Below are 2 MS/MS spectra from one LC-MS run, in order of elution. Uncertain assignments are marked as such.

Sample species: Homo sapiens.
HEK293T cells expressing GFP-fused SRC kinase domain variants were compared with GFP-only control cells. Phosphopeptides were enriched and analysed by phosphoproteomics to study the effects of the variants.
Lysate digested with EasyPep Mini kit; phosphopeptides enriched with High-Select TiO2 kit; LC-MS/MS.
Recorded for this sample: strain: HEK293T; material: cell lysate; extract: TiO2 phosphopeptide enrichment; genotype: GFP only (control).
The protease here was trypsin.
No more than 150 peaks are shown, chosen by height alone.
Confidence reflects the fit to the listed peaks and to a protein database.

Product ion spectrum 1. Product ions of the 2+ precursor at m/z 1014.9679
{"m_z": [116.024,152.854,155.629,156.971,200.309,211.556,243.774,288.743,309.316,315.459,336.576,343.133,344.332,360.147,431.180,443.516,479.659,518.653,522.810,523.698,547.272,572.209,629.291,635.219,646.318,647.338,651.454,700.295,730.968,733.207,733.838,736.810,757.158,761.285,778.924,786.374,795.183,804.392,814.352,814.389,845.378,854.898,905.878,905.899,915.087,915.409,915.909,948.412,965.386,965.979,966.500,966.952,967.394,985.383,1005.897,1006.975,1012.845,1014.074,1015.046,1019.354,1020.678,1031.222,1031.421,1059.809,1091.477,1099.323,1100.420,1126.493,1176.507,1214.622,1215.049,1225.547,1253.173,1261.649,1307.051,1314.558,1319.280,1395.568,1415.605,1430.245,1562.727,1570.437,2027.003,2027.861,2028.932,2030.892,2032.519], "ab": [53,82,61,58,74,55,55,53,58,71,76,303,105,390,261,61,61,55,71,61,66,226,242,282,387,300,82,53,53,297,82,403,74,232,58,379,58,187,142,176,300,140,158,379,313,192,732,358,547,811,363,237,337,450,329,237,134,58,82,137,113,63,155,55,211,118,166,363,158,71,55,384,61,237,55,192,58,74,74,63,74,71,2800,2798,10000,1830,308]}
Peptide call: LSPQGYASPVSQS[Phospho]PQTSSK - 0.45; else LSPQGYASPVS[Phospho]QSPQTSSK - 0.10
Precursor neutral mass: 2027.921 Da
Peaks accounted for, assuming the first: 647.338 -> y6+; 1225.547 -> y11+; 646.318 -> b6+; 804.392 -> b8+; 1214.622 -> y12-H3PO4+; 905.899 -> y17-H2O++; 629.291 -> b6-NH3+; 786.374 -> b8-H2O+; 965.979 -> p-H3PO4++; 2028.932 -> p+

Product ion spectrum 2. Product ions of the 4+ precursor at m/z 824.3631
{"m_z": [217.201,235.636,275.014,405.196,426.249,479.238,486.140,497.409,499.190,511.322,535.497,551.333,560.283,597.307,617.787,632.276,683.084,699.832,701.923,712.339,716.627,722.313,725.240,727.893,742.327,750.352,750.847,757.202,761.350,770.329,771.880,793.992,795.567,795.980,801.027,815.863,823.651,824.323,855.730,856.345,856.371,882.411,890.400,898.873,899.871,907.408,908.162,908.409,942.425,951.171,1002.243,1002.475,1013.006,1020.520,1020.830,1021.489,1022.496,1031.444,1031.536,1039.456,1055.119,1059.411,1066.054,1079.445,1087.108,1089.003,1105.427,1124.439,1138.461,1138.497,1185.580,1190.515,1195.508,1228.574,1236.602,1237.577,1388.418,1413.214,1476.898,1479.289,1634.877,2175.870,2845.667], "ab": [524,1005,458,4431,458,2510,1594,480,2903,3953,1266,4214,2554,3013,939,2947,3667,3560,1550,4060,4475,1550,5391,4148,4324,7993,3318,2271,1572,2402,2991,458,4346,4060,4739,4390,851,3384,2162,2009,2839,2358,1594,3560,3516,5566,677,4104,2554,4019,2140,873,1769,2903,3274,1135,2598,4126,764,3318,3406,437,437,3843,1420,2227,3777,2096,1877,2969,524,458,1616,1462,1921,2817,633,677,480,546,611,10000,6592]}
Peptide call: unidentified
Precursor neutral mass: 3293.423 Da